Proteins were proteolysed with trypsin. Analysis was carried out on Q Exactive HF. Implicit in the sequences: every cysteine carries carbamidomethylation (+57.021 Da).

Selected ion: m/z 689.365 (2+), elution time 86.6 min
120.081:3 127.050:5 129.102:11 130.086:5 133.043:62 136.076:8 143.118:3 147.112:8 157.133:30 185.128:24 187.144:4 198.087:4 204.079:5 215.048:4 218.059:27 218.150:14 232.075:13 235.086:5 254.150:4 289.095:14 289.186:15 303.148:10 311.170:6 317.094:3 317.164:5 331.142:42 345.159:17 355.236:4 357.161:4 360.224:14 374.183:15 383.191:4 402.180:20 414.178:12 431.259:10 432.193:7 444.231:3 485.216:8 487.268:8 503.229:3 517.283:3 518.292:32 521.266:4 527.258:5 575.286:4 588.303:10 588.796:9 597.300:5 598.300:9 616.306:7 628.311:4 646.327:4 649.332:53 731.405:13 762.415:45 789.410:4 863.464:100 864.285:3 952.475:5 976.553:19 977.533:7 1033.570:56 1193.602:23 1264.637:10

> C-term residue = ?
The residue is lysine (K).

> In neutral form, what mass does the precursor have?
1376.715 Da, obtained as 2 × (m/z − 1.00728).

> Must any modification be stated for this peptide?
No, none.

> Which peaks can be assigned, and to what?
y1-H2O = 129.102, y1-NH3 = 130.086, immonium C(cam) = 133.043, y1 = 147.112, a2 = 157.133, b2 = 185.128, int AC-CO = 204.079, int CG = 218.059, y2 = 218.150, int AC = 232.075, int ACG = 289.095, y3 = 289.186, a3 = 317.164, int CGL = 331.142, b3 = 345.159, y4 = 360.224, a4 = 374.183, b4 = 402.180, y5 = 431.259, int CGLT = 432.193, y11++ = 517.283, y6 = 518.292, y12-H2O++ = 588.303, y12++ = 597.300, b6-H2O = 598.300, b6 = 616.306, y7 = 649.332, y8 = 762.415, y9 = 863.464, y10 = 976.553, y11 = 1033.570, y12 = 1193.602, y13 = 1264.637

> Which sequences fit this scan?
IACGLTLMSAAAAK [very high, 99%]

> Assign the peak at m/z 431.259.
m/z 431.259 is due to y5, that is, the last 5 residues (AAAAK), charge 1+.

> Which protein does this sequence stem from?
Inner membrane protein YgaP-like transmembrane domain-containing protein (BATR1942_00805, A0ABN3Z5C4), residues 14 to 27.

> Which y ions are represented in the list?
y1, y2, y3, y4, y5, y6, y7, y8, y9, y10, y11, y12 and y13.

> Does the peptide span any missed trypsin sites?
No missed sites.